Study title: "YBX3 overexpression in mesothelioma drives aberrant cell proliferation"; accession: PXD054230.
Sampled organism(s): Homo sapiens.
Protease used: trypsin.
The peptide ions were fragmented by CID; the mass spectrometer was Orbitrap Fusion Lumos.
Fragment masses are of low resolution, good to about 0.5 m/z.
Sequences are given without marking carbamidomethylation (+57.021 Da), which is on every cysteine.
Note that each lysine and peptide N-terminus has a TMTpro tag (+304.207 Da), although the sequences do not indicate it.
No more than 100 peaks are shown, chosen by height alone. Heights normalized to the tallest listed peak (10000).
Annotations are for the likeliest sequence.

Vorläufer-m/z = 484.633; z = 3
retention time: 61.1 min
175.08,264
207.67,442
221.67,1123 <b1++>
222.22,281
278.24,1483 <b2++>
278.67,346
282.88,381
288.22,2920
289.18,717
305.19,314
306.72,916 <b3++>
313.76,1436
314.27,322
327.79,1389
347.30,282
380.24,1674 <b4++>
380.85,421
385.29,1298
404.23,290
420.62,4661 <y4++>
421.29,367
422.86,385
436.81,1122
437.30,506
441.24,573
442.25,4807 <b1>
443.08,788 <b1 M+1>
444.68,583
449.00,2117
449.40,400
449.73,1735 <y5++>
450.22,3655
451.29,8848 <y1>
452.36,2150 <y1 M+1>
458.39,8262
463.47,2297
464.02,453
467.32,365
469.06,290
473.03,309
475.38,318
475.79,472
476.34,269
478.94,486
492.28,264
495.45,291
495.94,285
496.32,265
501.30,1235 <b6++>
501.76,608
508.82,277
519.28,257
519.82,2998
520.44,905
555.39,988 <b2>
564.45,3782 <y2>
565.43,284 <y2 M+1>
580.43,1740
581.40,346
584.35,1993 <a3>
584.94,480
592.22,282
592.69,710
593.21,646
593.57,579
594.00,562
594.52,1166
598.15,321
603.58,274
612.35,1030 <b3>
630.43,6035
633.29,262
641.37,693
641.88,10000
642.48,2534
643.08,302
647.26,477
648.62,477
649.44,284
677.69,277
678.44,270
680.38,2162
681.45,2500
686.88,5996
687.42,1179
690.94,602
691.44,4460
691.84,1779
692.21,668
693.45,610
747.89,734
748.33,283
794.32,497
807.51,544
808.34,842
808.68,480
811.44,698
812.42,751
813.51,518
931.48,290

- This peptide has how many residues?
  It contains 7 residues.

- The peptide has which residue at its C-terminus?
  Lysine, i.e. K.

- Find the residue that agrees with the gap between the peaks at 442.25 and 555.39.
  Observed 113.14, residue mass 113.08, matched to leucine or isoleucine (L/I).

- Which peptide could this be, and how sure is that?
  HLGFELK [probable]

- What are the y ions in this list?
  y1, y2, y4 and y5.

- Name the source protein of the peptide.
  Isoform 3 of Pro-neuregulin-2, membrane-bound isoform (NRG2, O14511-3), residues 398 to 404.

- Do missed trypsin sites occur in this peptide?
  Zero.